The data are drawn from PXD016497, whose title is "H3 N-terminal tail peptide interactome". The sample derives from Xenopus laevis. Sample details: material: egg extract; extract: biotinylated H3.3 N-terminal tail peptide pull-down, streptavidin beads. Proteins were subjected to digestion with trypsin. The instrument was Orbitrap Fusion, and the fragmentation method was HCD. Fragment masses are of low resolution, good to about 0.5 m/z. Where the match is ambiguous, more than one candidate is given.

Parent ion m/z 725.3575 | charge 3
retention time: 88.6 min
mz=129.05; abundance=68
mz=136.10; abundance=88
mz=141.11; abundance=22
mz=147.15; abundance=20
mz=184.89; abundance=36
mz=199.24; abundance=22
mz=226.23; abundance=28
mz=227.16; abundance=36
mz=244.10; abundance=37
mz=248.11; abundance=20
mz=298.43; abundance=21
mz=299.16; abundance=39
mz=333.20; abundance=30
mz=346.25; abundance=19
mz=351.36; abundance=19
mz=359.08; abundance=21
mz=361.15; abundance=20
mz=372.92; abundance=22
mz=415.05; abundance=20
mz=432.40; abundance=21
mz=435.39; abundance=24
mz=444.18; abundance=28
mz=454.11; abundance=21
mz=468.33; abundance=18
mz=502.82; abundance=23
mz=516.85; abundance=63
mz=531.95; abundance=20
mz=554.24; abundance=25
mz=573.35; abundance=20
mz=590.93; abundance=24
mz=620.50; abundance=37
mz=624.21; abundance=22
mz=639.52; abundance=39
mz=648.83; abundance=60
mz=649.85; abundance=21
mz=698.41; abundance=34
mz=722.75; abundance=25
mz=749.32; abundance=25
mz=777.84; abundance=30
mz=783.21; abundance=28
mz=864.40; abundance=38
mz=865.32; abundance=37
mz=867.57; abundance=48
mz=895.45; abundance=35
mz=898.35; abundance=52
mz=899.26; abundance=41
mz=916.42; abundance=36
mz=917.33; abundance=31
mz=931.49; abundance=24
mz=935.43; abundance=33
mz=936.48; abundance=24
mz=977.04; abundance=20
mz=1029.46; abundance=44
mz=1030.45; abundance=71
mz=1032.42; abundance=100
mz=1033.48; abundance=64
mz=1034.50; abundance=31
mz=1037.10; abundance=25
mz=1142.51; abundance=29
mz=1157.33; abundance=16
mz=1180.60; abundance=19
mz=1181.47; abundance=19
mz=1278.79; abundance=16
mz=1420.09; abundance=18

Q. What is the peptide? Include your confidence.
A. DGFWSHSVILPADTSVEWK, confident

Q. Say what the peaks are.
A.
129.05: y1-18
147.15: y1
333.20: y2
444.18: y3-18
468.33: y8^2+
516.85: y9^2+
573.35: y10^2+
620.50: b11^2+
722.75: y13^2+
749.32: y6
864.40: y7
898.35: b8-18
916.42: b8
935.43: y8
936.48: y8 13C
1029.46: b9
1030.45: y18^2+
1032.42: y9
1033.48: y9 13C
1142.51: b10

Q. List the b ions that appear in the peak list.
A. b8, b9, b10 and b11.

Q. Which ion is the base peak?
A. The peak at m/z 1032.42 is the ion y9, which here means the last 9 residues (PADTSVEWK), charge 1+.

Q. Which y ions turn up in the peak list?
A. y1, y2, y6, y7, y8, y9, y10, y13 and y18.

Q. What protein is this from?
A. Starch-binding domain-containing protein 1 (XELAEV_18005855mg, A0A974E027), residues 349 to 367.